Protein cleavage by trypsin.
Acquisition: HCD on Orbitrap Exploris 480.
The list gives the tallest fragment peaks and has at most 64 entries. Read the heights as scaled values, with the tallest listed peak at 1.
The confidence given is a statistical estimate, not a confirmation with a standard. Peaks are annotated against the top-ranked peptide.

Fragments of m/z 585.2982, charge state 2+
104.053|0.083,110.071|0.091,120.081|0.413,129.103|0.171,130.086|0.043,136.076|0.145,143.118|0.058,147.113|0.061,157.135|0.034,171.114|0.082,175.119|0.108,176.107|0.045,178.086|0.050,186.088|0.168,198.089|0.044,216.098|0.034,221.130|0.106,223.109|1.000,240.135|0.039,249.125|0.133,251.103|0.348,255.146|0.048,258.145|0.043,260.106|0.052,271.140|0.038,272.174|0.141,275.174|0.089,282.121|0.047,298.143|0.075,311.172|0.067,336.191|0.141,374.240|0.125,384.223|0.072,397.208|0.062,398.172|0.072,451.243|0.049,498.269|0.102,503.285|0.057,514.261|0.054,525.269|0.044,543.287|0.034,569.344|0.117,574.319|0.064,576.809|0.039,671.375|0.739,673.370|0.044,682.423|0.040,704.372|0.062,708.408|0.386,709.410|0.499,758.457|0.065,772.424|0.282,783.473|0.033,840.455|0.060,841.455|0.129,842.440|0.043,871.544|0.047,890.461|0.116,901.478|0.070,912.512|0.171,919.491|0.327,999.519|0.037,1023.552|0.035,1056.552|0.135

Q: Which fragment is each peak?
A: 147.113: y(1) +K | 275.174: y(3) +GA | 374.240: y(4) +V | 503.285: y(5) +E | 574.319: y(6) +A | 671.375: y(7) +P | 336.191: y(7)^2+ | 772.424: y(8) +T | 919.491: y(9) +F | 251.103: b(2) +SY | 398.172: b(3) +F | 129.103: y(1)-18 | 130.086: y(1)-17 | 258.145: y(3)-17 | 901.478: y(9)-18 | 451.243: y(9)-18^2+ | 223.109: a(2) | 221.130: internal FT-28 | 249.125: internal FT | 298.143: internal PAE | 397.208: internal PAEV | 525.269: internal PAEVGA | 120.081: imm F | 136.076: imm Y

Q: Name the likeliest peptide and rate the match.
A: SYFTPAEVGAK - 99%

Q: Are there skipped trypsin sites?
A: No missed cleavages.

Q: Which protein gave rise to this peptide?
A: Thiamine-monophosphate kinase (thiL, A0A4P6HK76, Solidesulfovibrio carbinolicus), residues 58 to 68.

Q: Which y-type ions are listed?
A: y1, y3, y4, y5, y6, y7, y8 and y9.